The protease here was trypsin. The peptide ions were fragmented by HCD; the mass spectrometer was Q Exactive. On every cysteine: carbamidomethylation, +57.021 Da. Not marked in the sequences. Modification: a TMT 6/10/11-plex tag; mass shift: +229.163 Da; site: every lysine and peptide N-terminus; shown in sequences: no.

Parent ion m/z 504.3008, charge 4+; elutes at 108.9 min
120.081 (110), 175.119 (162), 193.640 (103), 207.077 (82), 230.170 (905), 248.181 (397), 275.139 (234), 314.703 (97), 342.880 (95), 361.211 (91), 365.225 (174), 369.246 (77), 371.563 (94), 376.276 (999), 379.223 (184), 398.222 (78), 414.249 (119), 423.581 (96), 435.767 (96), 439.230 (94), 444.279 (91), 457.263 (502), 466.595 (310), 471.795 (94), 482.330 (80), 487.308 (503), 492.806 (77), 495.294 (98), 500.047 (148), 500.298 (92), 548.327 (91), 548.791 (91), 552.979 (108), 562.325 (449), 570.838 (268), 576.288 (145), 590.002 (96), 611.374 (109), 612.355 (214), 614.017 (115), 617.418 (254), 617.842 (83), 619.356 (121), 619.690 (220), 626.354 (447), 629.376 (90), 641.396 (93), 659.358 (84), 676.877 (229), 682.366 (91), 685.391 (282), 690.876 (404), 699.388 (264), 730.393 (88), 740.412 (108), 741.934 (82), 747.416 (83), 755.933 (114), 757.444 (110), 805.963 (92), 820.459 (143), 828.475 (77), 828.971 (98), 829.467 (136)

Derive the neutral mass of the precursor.
Result 2013.174 Da; calc: (m/z − 1.00728) × 4.

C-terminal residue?
It is lysine (K).

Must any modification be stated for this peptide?
No reportable modification.

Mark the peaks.
y_1+ +K at 376.276; y_3+ +LQ at 617.418; y_8++ at 629.376; b_1++ +R at 193.640; b_3++ +LE at 314.703; b_4+ +E at 757.444; b_4++ at 379.223; b_5++ +L at 435.767; b_6+++ +R at 342.880; b_7++ +N at 570.838; b_8+++ +Q at 423.581; b_9++ +E at 699.388; b_9+++ at 466.595; b_10++ +L at 755.933; y_2-NH3+ at 487.308; y_4-NH3++ at 365.225; y_9-NH3++ at 685.391; y_11-H2O++ at 805.963; b_2-NH3+ at 482.330; b_3-NH3+ at 611.374; b_4-NH3+ at 740.412; b_7-NH3++ at 562.325; b_8-NH3++ at 626.354; b_9-NH3++ at 690.876; b_10-NH3++ at 747.416; prec-NH3++++ at 500.047; tag ion at 230.170; prec-NH3++++ iso1 at 500.298

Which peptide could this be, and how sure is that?
#1 RLEELRNQELQK - 0.99

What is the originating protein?
Paraspeckle component 1 (PSPC1, Q8WXF1), residues 333 to 344.

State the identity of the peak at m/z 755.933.
Ion: b_10++. m/z: 755.933. Corresponds to the first 10 residues (RLEELRNQEL), charge 2+.

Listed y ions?
y1, y3 and y8.

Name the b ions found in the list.
b1, b3, b4, b5, b6, b7, b8, b9 and b10.